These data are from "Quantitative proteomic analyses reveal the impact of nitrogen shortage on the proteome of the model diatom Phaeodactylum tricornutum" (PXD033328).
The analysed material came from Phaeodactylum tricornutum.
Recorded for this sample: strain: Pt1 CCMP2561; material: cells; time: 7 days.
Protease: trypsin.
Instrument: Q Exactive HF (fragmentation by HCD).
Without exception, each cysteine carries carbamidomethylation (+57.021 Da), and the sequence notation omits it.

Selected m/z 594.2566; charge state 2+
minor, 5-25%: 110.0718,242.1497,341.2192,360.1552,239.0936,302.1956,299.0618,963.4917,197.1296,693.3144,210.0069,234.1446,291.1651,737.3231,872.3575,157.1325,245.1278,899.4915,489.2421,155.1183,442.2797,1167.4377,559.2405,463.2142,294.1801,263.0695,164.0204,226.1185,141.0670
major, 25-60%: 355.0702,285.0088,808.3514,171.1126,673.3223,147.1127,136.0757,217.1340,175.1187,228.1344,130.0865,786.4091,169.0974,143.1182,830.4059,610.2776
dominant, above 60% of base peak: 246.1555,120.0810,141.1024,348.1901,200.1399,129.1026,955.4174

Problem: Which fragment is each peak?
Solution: 147.1127 y(1) | 234.1446 y(2) | 291.1651 y(3) | 348.1901 y(4) | 463.2142 y(5) | 610.2776 y(6) | 872.3575 y(8) | 169.0974 b(2) | 129.1026 y(1)-18 | 130.0865 y(1)-17 | 808.3514 y(8)-64 | 955.4174 y(9)-64 | 141.1024 a(2) | 360.1552 internal PFD | 120.0810 Imm-F

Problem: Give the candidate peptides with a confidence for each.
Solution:
1) APFDM[+15.9949]FDGGSK | 99%

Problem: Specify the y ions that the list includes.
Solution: y1, y2, y3, y4, y5, y6 and y8.

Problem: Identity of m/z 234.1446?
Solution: m/z 234.1446 is labelled y(2), which refers to the last 2 residues (SK), charge 1+.

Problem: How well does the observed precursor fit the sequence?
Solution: That is an error of +1.8 ppm, since the calculated m/z is 594.2555.

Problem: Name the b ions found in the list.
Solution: b2.